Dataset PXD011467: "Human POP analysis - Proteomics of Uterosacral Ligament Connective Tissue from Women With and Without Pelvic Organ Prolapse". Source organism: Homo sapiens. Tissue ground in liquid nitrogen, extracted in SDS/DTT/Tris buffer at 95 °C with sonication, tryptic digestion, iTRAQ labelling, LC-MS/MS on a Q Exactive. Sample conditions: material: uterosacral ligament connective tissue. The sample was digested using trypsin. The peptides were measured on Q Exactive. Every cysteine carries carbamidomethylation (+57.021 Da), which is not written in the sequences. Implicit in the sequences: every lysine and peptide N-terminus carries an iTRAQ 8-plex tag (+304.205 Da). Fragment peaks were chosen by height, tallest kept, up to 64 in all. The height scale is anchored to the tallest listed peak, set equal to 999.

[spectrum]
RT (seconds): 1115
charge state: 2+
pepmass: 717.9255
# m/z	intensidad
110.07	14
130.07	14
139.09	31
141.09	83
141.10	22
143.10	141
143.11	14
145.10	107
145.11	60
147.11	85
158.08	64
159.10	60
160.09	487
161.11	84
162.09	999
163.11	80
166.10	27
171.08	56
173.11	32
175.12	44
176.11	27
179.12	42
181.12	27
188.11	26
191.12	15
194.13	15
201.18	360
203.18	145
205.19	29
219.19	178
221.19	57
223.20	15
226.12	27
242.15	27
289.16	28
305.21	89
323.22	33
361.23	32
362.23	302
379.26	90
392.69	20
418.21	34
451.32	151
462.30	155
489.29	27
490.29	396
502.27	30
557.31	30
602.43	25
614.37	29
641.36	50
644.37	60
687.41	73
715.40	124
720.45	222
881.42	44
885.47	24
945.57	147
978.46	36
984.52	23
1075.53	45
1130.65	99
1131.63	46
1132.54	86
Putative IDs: {"GQPGAP[+15.9949]GVK": "leaning"}
Neutral mass: 1433.836 Da
Fragment matches: 490.29 b2, 362.23 b1, 720.45 y4, 462.30 a2, 451.32 y1, 945.57 y7, 715.40 b5, 305.21 whole tag, 644.37 b4, 226.12 internal-PGA, 885.47 b7, 984.52 b8